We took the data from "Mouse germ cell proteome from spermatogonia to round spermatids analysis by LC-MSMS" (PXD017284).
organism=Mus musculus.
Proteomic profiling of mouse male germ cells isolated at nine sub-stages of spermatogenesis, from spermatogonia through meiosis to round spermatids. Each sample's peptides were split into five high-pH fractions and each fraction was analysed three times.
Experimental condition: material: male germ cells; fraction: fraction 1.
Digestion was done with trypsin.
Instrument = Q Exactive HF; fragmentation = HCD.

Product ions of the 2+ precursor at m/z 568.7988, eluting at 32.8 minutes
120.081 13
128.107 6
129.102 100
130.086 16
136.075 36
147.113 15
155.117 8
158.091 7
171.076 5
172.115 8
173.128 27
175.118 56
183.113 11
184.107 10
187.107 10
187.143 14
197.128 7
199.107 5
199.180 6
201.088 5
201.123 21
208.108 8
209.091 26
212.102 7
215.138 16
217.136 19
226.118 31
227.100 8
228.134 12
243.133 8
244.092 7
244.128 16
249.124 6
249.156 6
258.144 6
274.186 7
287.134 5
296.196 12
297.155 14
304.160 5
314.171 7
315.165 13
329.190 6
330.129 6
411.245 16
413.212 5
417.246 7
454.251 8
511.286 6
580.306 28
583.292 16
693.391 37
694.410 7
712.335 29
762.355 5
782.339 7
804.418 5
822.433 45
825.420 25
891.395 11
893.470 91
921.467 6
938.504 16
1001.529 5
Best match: DKAELYLER
Est. probability: 0.99
Not ruled out: nothing close
Formula: C50H81N13O17; Theoretical neutral mass: 1135.5873 Da; Matched intensity: 44%; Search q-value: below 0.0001; Protein: DNA polymerase epsilon subunit 2 (Pole2, O54956); Location: 125-133; Protein's organism: Mus musculus; Neutral mass: 1135.583 Da; Residues whose order the peaks leave open: none
Fragment assignments: y(1) (175.12), y(2) (304.16), y(3) (417.25), y(4) (580.31), y(5) (693.39), y(6) (822.43), y(7) (893.47), y(8)^2+ (511.29), b(2) (244.13), b(3) (315.17), y(1)-NH3 (158.09), y(2)-NH3 (287.13), y(6)-H2O (804.42), b(2)-H2O (226.12), b(2)-NH3 (227.10), b(3)-H2O (297.16), internal AE (201.09), internal EL-CO (215.14), internal EL (243.13), internal AEL (314.17), immonium Y (136.08)